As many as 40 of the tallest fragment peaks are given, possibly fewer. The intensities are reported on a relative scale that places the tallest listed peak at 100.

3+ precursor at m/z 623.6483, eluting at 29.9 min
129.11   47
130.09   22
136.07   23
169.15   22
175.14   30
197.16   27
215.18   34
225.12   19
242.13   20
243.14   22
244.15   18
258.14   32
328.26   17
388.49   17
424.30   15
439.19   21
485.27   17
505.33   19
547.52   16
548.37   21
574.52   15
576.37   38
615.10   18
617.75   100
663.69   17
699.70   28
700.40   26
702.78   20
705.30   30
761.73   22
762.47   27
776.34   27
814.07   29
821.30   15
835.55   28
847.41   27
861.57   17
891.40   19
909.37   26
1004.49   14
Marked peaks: y1 175.14; a2 215.18; b2-H2O 225.12; b2 243.14; y8++ 424.30; y4 505.33; b10++ 547.52; y5 576.37; parent-H2O+++ 617.75; y13++ 699.70; y6 705.30; y7 776.34; y15++ 814.07; y8 847.41; y16-H2O++ 861.57; b8-H2O 891.40; b8 909.37; b9-H2O 1004.49
Possible peptides:
- ELEVHTEALAAEASKDR, 0.99
Molecular formula: C78H129N23O30
Monoisotopic mass: 1867.9276 Da
Explained intensity: 51%
Cleavages seen: 9 of 16
From protein: Serine/threonine-protein kinase MRCK alpha (CDC42BPA, Q5VT25)
Location: 630-646
Taxon: Homo sapiens
Observed mass: 1867.923 Da
Order not fixed by the main ion series: E1-L2, E3-V4, H5-A8, S14-D16

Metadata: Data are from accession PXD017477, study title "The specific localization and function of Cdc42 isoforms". The sample is from Homo sapiens. GFP-Trap pull-down from transfected HEK cell lysates, on-bead trypsin/LysC digestion, C18 StageTip desalting; nanoLC C18 50 cm, 100 min gradient, Orbitrap Fusion with HCD and ion-trap MS/MS; Sequest HT/Proteome Discoverer search results (.msf). Recorded for this sample: strain: HEK; material: cell lysate; extract: GFP-Trap immunoprecipitation, on-bead trypsin/LysC digest; time: 2 days after transfection. Protease: trypsin. Spectra were acquired by HCD fragmentation; the instrument was Orbitrap Fusion. MS2 resolution: low (0.5 m/z tolerance).